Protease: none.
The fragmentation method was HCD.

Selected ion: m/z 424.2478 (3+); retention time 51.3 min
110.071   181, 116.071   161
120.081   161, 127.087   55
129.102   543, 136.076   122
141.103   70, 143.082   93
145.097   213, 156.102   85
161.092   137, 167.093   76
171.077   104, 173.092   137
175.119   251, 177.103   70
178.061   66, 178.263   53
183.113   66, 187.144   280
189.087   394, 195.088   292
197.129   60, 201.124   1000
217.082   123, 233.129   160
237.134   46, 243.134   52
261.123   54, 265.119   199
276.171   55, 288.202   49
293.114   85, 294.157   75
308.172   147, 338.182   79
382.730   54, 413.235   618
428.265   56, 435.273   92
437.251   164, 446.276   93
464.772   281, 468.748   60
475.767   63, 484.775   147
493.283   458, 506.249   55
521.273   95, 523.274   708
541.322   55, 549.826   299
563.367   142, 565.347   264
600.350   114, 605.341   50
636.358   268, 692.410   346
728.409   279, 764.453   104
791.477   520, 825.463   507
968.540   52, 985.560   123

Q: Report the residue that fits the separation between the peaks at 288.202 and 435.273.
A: The gap is 147.071, which matches phenylalanine (F), residue mass 147.068.

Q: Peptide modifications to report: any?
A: No.

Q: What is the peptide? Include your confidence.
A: ATIGHVEKFLR - confident

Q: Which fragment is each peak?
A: {"791.477": "y6", "493.283": "y8++", "692.410": "y5", "549.826": "y9++", "464.772": "y7++", "175.119": "y1", "145.097": "a2", "110.071": "immonium H", "120.081": "immonium F", "484.775": "y8-NH3++", "308.172": "internal IGH", "563.367": "y4", "173.092": "b2", "985.560": "y8", "600.350": "y10++", "435.273": "y3", "294.157": "internal GHV", "968.540": "y8-NH3", "288.202": "y2"}